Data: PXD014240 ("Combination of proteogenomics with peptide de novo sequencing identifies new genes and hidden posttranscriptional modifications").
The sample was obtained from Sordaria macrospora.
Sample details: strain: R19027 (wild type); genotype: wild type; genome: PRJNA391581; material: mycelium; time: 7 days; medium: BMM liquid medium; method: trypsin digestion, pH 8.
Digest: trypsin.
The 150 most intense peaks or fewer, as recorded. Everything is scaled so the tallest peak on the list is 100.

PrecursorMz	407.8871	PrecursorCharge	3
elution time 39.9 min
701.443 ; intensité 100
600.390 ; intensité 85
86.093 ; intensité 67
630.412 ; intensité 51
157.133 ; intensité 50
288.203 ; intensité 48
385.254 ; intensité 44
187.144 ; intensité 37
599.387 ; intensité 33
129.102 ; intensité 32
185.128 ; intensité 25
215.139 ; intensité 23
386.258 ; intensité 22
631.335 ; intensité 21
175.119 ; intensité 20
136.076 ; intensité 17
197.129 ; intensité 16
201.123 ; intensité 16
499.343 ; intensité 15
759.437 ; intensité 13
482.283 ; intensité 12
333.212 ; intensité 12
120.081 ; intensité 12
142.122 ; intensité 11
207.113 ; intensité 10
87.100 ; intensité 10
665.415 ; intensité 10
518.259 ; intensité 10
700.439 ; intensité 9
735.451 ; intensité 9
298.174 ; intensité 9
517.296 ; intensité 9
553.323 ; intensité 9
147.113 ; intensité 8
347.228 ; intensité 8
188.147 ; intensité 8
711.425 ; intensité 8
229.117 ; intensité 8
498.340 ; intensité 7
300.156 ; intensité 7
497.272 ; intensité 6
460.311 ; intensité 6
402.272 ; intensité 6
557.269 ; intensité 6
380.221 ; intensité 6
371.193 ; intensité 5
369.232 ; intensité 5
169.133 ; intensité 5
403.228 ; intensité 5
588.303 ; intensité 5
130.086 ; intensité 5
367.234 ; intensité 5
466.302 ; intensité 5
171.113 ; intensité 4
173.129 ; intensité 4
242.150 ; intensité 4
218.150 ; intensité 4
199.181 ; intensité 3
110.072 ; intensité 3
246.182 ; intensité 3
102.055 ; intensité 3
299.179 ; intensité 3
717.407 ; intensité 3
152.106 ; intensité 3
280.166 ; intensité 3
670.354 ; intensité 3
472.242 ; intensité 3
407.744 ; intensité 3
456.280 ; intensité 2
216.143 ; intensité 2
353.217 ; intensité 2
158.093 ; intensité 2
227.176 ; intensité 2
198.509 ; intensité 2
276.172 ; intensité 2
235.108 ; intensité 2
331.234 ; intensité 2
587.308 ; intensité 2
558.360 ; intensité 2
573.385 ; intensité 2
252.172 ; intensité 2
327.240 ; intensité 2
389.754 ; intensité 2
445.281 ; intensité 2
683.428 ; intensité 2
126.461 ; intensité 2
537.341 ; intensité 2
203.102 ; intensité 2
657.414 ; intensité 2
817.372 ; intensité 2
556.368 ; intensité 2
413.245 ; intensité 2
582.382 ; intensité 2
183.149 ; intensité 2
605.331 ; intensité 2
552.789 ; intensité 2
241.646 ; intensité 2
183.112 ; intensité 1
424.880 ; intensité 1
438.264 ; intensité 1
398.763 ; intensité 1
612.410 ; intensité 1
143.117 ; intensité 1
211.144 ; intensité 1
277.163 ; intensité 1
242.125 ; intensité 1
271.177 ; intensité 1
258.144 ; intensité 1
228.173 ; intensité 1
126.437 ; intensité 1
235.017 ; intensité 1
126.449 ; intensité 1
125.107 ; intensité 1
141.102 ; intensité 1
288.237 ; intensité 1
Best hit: VESFKLDDLR
Reliability: 0.99
Error: -0.5 ppm; Neutral mass: 1220.639 Da; Order not shown by the fragments: V1-E2, S3-F4
Peak identities:
288.203 → y2+
631.335 → y5+
175.119 → y1+
201.123 → a2+
759.437 → y6+
120.081 → F immonium
518.259 → y4+
229.117 → b2+
497.272 → y8++
380.221 → y6++
403.228 → y3+
102.055 → E immonium
158.093 → y1-NH3+
552.789 → y9-H2O++
271.177 → y2-NH3+